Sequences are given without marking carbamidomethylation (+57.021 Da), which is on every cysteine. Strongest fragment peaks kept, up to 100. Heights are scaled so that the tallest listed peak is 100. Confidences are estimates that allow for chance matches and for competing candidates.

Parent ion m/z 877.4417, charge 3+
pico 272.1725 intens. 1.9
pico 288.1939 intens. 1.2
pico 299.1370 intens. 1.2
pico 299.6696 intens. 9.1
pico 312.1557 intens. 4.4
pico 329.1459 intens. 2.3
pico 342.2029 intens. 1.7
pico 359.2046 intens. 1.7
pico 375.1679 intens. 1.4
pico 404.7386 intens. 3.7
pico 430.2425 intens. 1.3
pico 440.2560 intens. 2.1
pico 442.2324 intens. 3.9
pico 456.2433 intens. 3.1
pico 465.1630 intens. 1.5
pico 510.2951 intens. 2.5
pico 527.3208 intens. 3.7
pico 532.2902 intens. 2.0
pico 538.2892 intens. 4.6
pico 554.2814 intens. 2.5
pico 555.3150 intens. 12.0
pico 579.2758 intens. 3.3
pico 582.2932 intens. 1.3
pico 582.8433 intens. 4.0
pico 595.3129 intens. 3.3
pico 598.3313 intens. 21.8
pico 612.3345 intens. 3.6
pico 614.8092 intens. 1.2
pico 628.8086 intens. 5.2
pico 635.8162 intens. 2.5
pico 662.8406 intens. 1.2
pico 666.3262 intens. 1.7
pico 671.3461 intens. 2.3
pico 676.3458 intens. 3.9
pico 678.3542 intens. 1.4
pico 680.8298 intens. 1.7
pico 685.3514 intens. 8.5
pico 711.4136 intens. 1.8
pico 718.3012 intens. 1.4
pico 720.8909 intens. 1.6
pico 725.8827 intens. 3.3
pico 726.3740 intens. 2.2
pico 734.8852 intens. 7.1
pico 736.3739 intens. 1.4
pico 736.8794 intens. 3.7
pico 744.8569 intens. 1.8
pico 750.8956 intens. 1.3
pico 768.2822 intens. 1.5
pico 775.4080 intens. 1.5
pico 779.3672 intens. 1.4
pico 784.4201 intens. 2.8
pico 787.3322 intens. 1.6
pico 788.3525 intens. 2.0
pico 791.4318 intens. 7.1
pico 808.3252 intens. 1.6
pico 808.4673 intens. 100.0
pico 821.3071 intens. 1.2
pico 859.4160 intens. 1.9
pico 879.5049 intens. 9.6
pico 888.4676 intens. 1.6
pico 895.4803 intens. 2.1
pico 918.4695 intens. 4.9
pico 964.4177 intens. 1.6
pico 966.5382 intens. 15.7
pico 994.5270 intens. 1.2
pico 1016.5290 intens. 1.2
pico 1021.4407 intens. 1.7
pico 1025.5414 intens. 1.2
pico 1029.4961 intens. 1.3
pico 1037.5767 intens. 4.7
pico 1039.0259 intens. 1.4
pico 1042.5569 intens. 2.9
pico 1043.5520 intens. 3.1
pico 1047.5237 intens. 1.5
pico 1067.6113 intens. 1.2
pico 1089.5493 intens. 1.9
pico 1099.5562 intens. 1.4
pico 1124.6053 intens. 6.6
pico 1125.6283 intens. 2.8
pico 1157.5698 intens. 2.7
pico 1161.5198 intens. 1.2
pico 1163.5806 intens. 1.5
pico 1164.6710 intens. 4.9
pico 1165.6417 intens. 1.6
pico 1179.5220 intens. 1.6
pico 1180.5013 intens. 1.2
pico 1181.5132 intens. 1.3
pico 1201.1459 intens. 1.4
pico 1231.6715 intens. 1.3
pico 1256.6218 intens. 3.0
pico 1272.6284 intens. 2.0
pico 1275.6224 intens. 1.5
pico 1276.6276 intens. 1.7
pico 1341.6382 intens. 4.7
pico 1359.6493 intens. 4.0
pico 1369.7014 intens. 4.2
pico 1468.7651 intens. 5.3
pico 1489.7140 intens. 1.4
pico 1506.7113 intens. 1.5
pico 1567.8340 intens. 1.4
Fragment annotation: 272.1725 [y_2]; 299.6696 [y_6^2]; 329.1459 [internal DNV]; 342.2029 [b_3]; 359.2046 [y_3]; 404.7386 [y_8^2]; 430.2425 [y_4]; 440.2560 [y_9^2]; 442.2324 [internal LDNV]; 456.2433 [b_4]; 465.1630 [internal SFDD]; 527.3208 [a_5]; 538.2892 [b_5-NH3]; 555.3150 [b_5]; 595.3129 [b_6-NH3]; 598.3313 [y_6]; 612.3345 [b_6]; 671.3461 [y_14-NH3^2]; 711.4136 [y_7]; 791.4318 [b_8-NH3]; 859.4160 [y_17-H2O^2]; 879.5049 [y_9]; 966.5382 [y_10]; 1025.5414 [b_10-NH3]; 1029.4961 [y_21-H2O^2]; 1037.5767 [y_11]; 1042.5569 [b_10]; 1043.5520 [b_10 isotope]; 1124.6053 [y_12]; 1341.6382 [b_13-H2O]; 1359.6493 [b_13]; 1506.7113 [b_14]
Candidate: LLDNVGPVSFDDSFSASAPLPAASPR (high)
PTMs: none
Molecular formula: C117H180N30O39
Error: +0.3 ppm
Intensity explained: 37%
Bond coverage: 16 of 25
From protein: FHA/GAF domain protein (MXAN_6571, Q1CY30)
Position in protein: 141-166
Organism: Myxococcus xanthus
Order not shown by the fragments: L1-D3, P7-F10, D11-S13, P21-A22, P25-R26

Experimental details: The biological material was derived from Myxococcus xanthus DK 1622. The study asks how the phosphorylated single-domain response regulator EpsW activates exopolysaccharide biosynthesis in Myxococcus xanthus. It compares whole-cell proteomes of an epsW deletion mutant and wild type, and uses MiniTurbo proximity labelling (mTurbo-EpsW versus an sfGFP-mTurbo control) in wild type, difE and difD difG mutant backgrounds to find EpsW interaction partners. Conditions of this sample: strain: DK1622 background; material: cells. The protease here was trypsin. Mass spectrometer: Orbitrap Exploris 480. Fragmentation method: HCD.